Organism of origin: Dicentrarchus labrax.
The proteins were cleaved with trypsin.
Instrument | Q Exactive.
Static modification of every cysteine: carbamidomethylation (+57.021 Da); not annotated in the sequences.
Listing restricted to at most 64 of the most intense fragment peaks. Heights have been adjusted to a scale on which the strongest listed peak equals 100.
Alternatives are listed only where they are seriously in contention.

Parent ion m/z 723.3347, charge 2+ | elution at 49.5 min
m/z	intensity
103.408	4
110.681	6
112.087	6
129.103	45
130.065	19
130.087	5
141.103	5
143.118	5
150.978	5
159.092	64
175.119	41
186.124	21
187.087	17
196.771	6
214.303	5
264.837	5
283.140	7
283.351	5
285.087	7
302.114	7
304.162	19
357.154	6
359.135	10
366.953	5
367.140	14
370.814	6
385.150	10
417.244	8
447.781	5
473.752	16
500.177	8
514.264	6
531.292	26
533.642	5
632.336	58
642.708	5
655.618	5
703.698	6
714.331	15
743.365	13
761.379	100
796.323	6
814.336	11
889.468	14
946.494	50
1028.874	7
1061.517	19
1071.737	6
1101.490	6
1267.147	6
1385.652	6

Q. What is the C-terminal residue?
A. Residue: arginine (R).

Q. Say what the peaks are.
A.
175.12,y1+ +R
304.16,y2+ +E
417.24,y3+ +I
531.29,y4+ +N
632.34,y5+ +T
761.38,y6+ +E
889.47,y7+ +K
946.49,y8+ +G
473.75,y8++
1061.52,y9+ +D
385.15,b3+ +(-17.03)-QSW
500.18,b4+ +D
814.34,b7+ +GKE
514.26,y4-NH3+
743.37,y6-H2O+
367.14,b3-H2O+
796.32,b7-H2O+
357.15,a3+
714.33,prec-H2O++
186.12,internal-GK
302.11,internal-WD
359.14,internal-WDG
112.09,Imm-R-NH3
159.09,Imm-W

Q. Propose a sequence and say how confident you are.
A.
- (-17.03)-QSWDGKETNIER (99%)

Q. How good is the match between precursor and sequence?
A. The mass error is -2.4 ppm, as the calculated m/z is 723.3364.

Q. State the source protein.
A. Cellular retinoic acid-binding protein 1 (A0A8C4HPY6), residues 171 to 182.

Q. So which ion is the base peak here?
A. m/z 761.379 corresponds to y6+, i.e. the last 6 residues (ETNIER), charge 1+.